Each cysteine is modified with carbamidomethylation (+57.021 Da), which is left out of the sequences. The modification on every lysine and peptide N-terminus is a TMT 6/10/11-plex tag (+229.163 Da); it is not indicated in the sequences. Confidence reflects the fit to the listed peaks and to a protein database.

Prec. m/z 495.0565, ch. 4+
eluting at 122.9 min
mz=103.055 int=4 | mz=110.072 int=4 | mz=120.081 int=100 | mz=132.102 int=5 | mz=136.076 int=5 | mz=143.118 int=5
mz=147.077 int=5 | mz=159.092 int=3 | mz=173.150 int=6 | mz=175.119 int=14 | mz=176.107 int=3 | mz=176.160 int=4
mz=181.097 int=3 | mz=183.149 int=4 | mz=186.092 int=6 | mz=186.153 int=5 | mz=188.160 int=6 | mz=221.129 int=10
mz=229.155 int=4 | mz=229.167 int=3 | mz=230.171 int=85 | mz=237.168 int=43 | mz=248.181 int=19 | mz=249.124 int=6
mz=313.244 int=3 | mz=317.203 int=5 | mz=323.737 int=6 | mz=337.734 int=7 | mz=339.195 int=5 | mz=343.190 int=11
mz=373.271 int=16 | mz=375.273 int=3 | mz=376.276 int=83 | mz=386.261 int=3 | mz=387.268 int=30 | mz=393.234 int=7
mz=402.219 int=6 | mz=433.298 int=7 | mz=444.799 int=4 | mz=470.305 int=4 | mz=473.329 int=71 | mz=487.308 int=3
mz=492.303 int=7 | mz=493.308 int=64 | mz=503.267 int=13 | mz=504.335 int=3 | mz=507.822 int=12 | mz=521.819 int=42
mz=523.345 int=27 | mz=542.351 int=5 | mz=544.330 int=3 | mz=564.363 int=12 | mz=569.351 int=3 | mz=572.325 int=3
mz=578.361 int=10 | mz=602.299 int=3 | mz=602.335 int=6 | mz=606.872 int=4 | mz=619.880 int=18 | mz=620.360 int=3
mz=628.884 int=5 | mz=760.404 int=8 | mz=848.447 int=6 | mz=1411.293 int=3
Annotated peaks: 120.081 [imm. F] | 230.171 [intact tag] | 376.276 [y1] | 473.329 [y2] | 493.308 [b5^2] | 237.168 [y2^2] | 521.819 [b6^2] | 387.268 [b3^2] | 619.880 [b8-H2O^2] | 221.129 [int(TF-CO)] | 578.361 [b7^2] | 337.734 [b2^2] | 249.124 [int(TF)] | 628.884 [b8^2] | 317.203 [b1] | 569.351 [b7-H2O^2]
Match: SKVPN[+0.9840]GITFTPK - 95%
Precursor mass error: +2.7 ppm
Intensity explained: 65%
Observed mass: 1976.197 Da
Order taken from the database: P4-N5, F9-T10

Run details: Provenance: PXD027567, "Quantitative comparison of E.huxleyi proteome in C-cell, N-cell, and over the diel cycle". Source organism: Emiliania huxleyi. Proteins were cut into peptides with trypsin. Setup: Q Exactive HF, HCD.